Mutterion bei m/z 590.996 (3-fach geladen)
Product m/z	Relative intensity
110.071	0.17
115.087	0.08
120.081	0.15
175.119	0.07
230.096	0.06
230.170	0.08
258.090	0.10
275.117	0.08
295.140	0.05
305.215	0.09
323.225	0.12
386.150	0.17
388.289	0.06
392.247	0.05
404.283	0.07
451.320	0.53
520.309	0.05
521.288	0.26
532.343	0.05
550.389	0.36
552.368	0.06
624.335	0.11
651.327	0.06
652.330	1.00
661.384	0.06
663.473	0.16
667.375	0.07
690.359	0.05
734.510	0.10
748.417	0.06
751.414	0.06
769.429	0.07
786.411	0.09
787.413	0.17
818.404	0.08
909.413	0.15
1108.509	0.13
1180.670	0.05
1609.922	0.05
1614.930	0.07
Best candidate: [+304.2071]-SEMPC[+57.0215]QALVK[+304.2071] (confidence 0.99)
Mods: a TMTpro tag on the N-terminus, carbamidomethylation on C5 and a TMTpro tag on K10
Elemental formula: C64[13C]14H133N15[15N]4O22S2
Theoretical neutral mass: 1769.9665 Da
Explained intensity: 62%
Backbone bonds with an ion: 8 of 9
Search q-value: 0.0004
Protein match: Cytoskeleton-associated protein 5 (Ckap5, A0A8I6ALB1)
Position in protein: 633-642
Protein's organism: Rattus norvegicus
Precursor neutral mass: 1769.966 Da
Annotation: 230.096 internal-PC[+57.0215]-CO | 258.090 internal-PC[+57.0215] | 305.215 cleaved tag | 386.150 internal-PC[+57.0215]Q | 392.247 b1 | 451.320 y1 | 521.288 b2 | 550.389 y2 | 624.335 a3 | 652.330 b3 | 663.473 y3 | 734.510 y4 | 909.413 b5 | 1108.509 b7

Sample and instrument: The material is from Rattus norvegicus. Sample details: material: hippocampus; time: young adult (8 weeks old at start); tmt mix: ethanol gavage and water gavage rats; fraction: 4. Digestion: trypsin. The data come from Q Exactive HF.